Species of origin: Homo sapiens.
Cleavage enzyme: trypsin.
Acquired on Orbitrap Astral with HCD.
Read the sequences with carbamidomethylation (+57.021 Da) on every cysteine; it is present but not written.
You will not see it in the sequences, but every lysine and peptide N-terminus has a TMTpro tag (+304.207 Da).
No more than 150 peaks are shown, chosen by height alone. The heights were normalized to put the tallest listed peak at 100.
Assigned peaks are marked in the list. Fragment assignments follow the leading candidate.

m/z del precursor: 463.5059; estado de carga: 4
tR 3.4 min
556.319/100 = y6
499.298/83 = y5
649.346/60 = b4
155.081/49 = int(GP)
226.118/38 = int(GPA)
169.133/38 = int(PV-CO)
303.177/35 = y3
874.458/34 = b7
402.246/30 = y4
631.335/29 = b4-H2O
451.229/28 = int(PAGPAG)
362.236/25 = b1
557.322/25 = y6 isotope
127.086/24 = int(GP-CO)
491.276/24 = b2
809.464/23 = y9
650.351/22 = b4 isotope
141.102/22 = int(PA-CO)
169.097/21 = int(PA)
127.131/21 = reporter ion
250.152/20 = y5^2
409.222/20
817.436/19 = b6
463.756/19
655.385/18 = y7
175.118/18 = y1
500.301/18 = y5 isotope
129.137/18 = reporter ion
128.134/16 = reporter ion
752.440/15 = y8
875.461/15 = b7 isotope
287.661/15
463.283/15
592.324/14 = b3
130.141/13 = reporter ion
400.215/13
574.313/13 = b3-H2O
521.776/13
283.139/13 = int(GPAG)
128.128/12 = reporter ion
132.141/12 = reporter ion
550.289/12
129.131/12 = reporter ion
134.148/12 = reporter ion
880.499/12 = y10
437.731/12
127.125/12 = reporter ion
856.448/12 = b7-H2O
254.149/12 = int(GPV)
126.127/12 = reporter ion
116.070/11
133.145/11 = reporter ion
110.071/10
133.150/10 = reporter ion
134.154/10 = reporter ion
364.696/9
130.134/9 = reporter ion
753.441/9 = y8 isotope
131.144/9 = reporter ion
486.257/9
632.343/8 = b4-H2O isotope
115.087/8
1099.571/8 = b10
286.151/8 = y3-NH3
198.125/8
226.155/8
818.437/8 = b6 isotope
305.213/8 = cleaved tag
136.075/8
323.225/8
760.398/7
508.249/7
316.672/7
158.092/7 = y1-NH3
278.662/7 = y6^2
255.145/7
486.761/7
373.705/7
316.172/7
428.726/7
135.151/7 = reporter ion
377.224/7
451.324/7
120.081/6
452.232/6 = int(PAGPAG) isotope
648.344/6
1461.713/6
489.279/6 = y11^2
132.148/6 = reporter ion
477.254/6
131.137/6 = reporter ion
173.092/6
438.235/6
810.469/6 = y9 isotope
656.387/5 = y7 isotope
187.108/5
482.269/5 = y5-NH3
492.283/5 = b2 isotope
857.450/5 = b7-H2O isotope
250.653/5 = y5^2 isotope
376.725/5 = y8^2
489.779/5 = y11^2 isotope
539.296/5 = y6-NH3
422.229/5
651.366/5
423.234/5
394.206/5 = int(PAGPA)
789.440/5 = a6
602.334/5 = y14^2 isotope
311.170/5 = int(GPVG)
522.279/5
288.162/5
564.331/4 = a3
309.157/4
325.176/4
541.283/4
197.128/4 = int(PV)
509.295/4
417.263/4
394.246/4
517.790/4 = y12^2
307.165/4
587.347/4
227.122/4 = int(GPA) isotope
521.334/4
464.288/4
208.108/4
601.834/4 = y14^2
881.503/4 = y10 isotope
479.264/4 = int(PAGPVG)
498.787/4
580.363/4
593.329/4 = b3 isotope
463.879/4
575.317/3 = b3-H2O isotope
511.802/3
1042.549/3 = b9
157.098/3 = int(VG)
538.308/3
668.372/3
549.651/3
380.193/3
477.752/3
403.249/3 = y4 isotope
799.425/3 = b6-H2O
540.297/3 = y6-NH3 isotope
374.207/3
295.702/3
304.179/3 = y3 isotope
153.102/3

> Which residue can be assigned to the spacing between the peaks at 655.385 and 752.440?
For a gap of 97.055, the match is proline (P), with residue mass 97.053.

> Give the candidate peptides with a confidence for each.
GETGPAGPAGPVGPVGAR
Reliability: 99%

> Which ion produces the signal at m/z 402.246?
The peak at m/z 402.246 belongs to y4, i.e. the last 4 residues (VGAR), charge 1+.